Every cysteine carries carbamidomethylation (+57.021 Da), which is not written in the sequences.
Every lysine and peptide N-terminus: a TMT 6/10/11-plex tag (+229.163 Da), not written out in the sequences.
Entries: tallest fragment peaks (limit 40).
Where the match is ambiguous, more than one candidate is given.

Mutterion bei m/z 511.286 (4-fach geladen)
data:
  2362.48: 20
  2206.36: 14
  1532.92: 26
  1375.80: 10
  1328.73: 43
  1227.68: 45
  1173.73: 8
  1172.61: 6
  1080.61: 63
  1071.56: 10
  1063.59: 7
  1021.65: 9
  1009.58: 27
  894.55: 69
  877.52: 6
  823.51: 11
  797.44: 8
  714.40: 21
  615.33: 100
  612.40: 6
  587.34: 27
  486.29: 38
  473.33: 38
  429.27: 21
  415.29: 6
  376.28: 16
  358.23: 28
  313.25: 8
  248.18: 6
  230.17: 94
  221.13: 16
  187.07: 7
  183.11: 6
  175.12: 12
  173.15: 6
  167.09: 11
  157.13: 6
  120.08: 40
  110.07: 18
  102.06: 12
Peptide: QQEALEEQAALEPK
Posterior probability: 90%
Other candidates: none in contention
Modified residues: only the fixed ones
Formula: C83[13C]8H150N20[15N]2O30
Theoretical neutral mass: 2041.1097 Da
Share of listed intensity explained: 43%
Bond coverage: 6 of 13
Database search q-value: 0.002
Organism: Homo sapiens
Measured neutral mass: 2041.115 Da
Residues whose order the peaks leave open: A4-Q8, A9-E12
What each peak is: y1 376.28 | y2 473.33 | y6^2+ 429.27 | y11^2+ 714.40 | b1 358.23 | b2 486.29 | b3 615.33 | a3 587.34 | imm(E) 102.06 | intact tag 230.17

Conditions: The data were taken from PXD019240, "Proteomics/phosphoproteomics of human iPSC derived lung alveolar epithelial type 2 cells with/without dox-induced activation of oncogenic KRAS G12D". Source species: Homo sapiens. Peptides were generated by digestion with trypsin. Tandem mass spectra were obtained on Q Exactive HF-X. These are deconvoluted peaks, so an ion of higher charge, the precursor included, can appear at its 1+ m/z.